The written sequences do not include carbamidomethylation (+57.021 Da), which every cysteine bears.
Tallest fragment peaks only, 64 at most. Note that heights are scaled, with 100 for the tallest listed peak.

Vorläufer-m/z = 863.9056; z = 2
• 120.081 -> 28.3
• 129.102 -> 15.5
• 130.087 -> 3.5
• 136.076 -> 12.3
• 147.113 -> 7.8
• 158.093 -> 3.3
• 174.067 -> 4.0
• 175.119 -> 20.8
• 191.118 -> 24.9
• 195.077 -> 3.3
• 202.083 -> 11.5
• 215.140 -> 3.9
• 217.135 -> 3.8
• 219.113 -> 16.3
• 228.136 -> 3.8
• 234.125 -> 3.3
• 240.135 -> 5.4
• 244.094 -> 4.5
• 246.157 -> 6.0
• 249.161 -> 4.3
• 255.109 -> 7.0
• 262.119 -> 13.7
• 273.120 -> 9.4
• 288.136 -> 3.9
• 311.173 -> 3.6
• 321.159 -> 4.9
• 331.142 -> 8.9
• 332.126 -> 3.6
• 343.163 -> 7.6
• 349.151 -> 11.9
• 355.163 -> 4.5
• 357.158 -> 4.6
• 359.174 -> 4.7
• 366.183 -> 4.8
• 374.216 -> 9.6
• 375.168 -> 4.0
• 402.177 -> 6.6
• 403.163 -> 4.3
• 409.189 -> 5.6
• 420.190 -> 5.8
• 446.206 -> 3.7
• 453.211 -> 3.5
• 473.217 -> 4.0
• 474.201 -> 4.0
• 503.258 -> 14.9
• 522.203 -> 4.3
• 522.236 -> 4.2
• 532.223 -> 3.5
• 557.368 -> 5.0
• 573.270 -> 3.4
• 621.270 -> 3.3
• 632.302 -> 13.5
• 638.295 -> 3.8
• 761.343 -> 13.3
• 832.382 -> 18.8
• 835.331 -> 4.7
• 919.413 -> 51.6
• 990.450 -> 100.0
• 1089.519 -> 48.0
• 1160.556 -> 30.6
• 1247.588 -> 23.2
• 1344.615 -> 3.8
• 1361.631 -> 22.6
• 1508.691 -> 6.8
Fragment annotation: y9+ = 990.45, y8+ = 919.41, y10+ = 1089.52, y11+ = 1160.56, imm F = 120.08, a2+ = 191.12, y12+ = 1247.59, y13+ = 1361.63, y1+ = 175.12, y7+ = 832.38, b2+ = 219.11, y4+ = 503.26, int FN = 262.12, y5+ = 632.30, y6+ = 761.34, int FNS = 349.15, int NS = 202.08, y3+ = 374.22, int NSA = 273.12, int FNS-H2O = 331.14, int NSA-H2O = 255.11, y14+ = 1508.69, y2+ = 246.16, int FNSA = 420.19, int FFN = 409.19, b3+ = 366.18, b6+ = 638.30, y13-NH3+ = 1344.62, int FN-CO = 234.13, y1-NH3+ = 158.09, b6-NH3+ = 621.27
Potential peptides: {"AFFNSAVASAEEEQAR": "99%"}
Modifications: none
Precursor error: +0.5 ppm
Intensity explained: 77%
Neutral mass: 1725.797 Da
Stretches of unproven order: A1-F2

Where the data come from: Sample from Homo sapiens. The sample: clinical group: histologically normal; time: fetal; material: liver; extract: basic reversed-phase peptide fractionation; method: basic reversed-phase fractionation, LTQ Orbitrap Elite; fraction: 06. Spectra were acquired by HCD fragmentation.